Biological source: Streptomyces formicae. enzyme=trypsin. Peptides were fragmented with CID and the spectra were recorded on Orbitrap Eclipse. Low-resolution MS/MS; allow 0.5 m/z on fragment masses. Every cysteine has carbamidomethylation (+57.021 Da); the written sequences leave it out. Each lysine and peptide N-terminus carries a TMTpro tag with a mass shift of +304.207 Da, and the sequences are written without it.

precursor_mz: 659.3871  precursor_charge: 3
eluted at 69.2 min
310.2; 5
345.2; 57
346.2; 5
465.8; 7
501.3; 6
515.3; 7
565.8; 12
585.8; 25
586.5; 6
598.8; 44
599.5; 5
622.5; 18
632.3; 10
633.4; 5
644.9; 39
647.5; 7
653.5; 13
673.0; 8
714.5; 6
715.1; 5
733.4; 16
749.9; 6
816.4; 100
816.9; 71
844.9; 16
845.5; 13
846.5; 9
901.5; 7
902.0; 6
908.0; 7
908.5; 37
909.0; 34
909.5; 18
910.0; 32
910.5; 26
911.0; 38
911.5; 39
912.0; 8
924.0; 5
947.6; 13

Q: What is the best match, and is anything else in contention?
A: {"ARPTLSVTLTTADGLR": "99%"}

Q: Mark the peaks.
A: {"345.2": "y3", "632.3": "y6", "733.4": "y7", "947.6": "y9", "565.8": "b8^2", "622.5": "b9^2", "673.0": "b10^2", "816.4": "b13^2", "844.9": "b14^2", "901.5": "b15^2", "749.9": "b12-H2O^2", "653.5": "precursor-H2O^3", "633.4": "y6 isotope"}

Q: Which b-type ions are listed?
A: b8, b9, b10, b13, b14 and b15.

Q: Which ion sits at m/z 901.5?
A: m/z 901.5 is identified as b15^2, representing the first 15 residues (ARPTLSVTLTTADGL), charge 2+.